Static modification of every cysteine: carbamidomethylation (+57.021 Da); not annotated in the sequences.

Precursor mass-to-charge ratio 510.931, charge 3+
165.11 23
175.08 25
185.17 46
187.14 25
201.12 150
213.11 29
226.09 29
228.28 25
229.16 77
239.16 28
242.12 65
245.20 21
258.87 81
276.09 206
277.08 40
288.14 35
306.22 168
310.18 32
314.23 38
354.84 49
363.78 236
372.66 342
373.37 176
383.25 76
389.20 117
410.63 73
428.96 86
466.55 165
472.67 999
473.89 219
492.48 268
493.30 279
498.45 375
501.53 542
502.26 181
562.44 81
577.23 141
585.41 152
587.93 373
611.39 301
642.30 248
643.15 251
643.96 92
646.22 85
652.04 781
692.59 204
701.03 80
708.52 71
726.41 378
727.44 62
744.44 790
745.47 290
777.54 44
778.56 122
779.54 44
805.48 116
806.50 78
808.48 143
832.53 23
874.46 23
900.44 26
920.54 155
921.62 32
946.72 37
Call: DLKVEGYDLDHVK, probability 0.99
Chemical formula: C68H107N17O23; Bond coverage: 9 of 12; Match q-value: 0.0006; From protein: Septation ring formation regulator EzrA (ezrA, A6QHQ1); Location: 241-253; Organism: Staphylococcus aureus; Order taken from the database: V4-E5, H11-K13
Fragment matches: 201.12 [a2], 228.28 [y2-H2O], 229.16 [b2], 306.22 [y5++], 363.78 [y6++], 383.25 [y3], 472.67 [y12+++], 498.45 [y4], 585.41 [b5], 587.93 [y10++], 611.39 [y5], 642.30 [b6], 652.04 [y11++], 726.41 [y6], 727.44 [y6 M+1], 805.48 [b7], 806.50 [b7 M+1], 920.54 [b8], 921.62 [b8 M+1]

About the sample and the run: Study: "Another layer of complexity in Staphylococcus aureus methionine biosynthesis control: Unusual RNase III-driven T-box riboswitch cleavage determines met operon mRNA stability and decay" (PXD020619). The sample analysed here came from Staphylococcus aureus subsp. aureus str. Newman. Proteins were subjected to digestion with trypsin. Fragments were measured at unit resolution, so match them within 0.5 m/z.